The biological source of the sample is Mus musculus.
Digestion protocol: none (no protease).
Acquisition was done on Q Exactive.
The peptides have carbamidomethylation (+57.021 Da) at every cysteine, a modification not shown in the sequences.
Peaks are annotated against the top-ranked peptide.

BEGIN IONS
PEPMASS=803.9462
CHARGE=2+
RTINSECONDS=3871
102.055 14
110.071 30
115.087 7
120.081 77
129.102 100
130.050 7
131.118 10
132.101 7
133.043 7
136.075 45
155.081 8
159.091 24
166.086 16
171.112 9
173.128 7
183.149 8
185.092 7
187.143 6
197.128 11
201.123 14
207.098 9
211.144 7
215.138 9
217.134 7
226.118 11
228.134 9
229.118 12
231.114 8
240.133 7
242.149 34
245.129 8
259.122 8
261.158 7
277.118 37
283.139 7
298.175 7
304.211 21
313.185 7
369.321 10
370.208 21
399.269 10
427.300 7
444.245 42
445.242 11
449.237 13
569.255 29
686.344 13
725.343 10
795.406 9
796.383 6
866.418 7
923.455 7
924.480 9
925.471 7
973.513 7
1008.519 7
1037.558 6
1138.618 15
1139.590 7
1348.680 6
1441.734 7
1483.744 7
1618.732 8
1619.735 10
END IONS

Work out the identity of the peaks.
{"166.086": "y1 +F", "725.343": "y6", "796.383": "y7 +A", "924.480": "y8 +K", "1037.558": "y9 +L", "1138.618": "y10 +T", "242.149": "b2 +IQ", "370.208": "b3 +Q", "277.118": "y2-H2O", "102.055": "imm. E", "120.081": "imm. F"}

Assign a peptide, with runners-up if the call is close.
IQQVTLKAPFSVEF
Assignment confidence: 99%

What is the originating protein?
Mannosyl-oligosaccharide glucosidase (Mogs, Q80UM7), residues 318 to 331.

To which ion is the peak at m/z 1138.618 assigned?
The peak at m/z 1138.618 is y10: the last 10 residues (TLKAPFSVEF), charge 1+.

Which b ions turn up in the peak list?
b2 and b3.

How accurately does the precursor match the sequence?
Error in ppm: +0.7 (calculated m/z 803.9456).